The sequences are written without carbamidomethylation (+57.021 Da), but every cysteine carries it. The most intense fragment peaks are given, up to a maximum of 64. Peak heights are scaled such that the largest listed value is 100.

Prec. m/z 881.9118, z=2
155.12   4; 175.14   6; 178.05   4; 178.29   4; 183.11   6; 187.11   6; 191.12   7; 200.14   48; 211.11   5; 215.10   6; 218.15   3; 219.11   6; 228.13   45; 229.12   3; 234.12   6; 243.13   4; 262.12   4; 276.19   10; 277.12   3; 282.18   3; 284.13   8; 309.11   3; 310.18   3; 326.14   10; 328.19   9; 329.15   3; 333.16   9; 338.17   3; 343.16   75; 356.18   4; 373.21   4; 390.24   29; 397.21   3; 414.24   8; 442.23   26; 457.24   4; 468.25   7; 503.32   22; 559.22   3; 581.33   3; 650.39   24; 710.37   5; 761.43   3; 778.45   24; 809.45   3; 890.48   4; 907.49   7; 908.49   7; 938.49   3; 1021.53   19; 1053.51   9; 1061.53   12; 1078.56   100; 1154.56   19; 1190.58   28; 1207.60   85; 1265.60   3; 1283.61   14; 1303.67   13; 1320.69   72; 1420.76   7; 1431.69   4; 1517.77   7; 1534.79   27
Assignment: FANFETDEVELSYAK
Posterior probability: 90%
Other possibilities: none found
PTMs: none
Molecular formula: C80H115N17O28
Explained intensity: 15%
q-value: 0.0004
Organism: Mus musculus
Observed mass: 1761.809 Da
Cleavage: one end was not made by the enzyme
Peak assignments: 218.15 [y2+], 468.25 [y4+], 581.33 [y5+], 710.37 [y6+], 809.45 [y7+], 938.49 [y8+], 1053.51 [y9+], 1154.56 [y10+], 1283.61 [y11+], 219.11 [b2+], 333.16 [b3+], 200.14 [y2-H2O+], 1265.60 [y11-H2O+], 191.12 [a2+]

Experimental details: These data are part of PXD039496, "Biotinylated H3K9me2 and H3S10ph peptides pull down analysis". Source species: Mus musculus. Recorded for this sample: strain: EGFP-SSC cell line; material: spermatogonial stem cell lysate; treatment: H3K9me2 peptide bait; time: 48 h differentiation co-culture; extract: biotin-streptavidin peptide pull-down, on-bead digest. Enzyme used for proteolysis: trypsin. Instrument used: Orbitrap Fusion Lumos. The peak lists were processed by MaxQuant, which moves fragments of known charge to their 1+ m/z.